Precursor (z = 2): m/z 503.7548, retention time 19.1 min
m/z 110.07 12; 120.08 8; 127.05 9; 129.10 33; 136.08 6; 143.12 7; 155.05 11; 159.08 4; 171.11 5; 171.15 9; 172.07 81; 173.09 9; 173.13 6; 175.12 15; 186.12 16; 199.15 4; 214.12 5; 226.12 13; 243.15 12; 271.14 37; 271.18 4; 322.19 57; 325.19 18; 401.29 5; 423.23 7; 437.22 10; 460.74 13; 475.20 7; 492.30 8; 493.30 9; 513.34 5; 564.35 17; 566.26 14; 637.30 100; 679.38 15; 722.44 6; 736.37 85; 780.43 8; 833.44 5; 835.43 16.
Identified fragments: {"y1": 175.12, "y2": 322.19, "y3": 437.22, "y4": 566.26, "y5": 637.30, "y6": 736.37, "y7": 835.43, "b2": 172.07, "b3": 271.14, "b2-NH3": 155.05, "b5-H2O": 423.23, "a3": 243.15, "internal VA-CO": 143.12, "internal VA": 171.11, "internal VV-CO": 171.15, "internal NV-CO": 186.12, "internal VV": 199.15, "internal NV": 214.12, "imm(F)": 120.08}
Peptide candidates:
- GNVVAEDFR: 0.99
Modified residues: none
Chemical formula: C43H67N13O15
Monoisotopic mass: 1005.4880 Da
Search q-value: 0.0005

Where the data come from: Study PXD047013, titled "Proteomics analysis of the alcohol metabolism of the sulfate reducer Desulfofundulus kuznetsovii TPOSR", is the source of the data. Source species: Desulfofundulus sp. TPOSR. The sample: strain: TPOSR (DSM 110707); genome: GCF_011393055.1; material: cells; time: mid-exponential phase. Digestion protease: trypsin. Acquisition: HCD on Orbitrap Exploris 480.